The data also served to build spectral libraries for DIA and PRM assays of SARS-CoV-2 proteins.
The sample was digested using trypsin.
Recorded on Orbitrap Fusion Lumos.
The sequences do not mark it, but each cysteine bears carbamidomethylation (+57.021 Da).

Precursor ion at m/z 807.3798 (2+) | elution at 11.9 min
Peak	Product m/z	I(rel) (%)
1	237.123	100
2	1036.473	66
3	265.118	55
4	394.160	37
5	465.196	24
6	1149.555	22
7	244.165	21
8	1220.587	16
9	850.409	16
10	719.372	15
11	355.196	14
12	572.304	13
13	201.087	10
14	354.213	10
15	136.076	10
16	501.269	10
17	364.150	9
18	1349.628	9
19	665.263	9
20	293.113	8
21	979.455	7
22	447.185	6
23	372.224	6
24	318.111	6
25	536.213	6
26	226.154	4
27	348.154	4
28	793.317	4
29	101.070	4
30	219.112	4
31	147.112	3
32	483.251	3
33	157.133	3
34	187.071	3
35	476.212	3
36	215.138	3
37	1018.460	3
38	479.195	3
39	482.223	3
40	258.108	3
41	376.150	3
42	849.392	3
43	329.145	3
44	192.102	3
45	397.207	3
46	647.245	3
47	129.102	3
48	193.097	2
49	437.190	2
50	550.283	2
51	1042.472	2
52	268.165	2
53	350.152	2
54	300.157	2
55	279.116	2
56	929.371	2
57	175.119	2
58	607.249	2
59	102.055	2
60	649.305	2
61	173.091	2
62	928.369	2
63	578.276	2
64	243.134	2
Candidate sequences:
  TYEAIGEMFAEQPK (prob. 99%)
Modified residues: none
Calculated mass: 1612.7443 Da
Precursor error: +0.5 ppm
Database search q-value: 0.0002
Precursor neutral mass: 1612.745 Da
Order not fixed by the main ion series: T1-Y2
Ions assigned:
- 101.070: imm Q
- 102.055: imm E
- 129.102: y1-H2O
- 136.076: imm Y
- 147.112: y1
- 173.091: internal EA-CO
- 187.071: internal GE
- 201.087: internal EA
- 219.112: internal FA
- 226.154: y2-H2O
- 237.123: a2
- 244.165: y2
- 258.108: internal EQ
- 265.118: b2
- 279.116: internal MF
- 293.113: internal YE
- 318.111: internal GEM
- 329.145: internal AEQ
- 348.154: internal FAE
- 350.152: internal MFA
- 354.213: y3-H2O
- 355.196: y3-NH3
- 364.150: internal YEA
- 372.224: y3
- 376.150: b3-H2O
- 394.160: b3
- 447.185: b4-H2O
- 465.196: b4
- 476.212: internal FAEQ
- 479.195: internal EMFA
- 483.251: y4-H2O
- 501.269: y4
- 550.283: a5
- 572.304: y5
- 578.276: b5
- 719.372: y6
- 850.409: y7
- 979.455: y8
- 1018.460: y9-H2O
- 1036.473: y9
- 1149.555: y10
- 1220.587: y11
- 1349.628: y12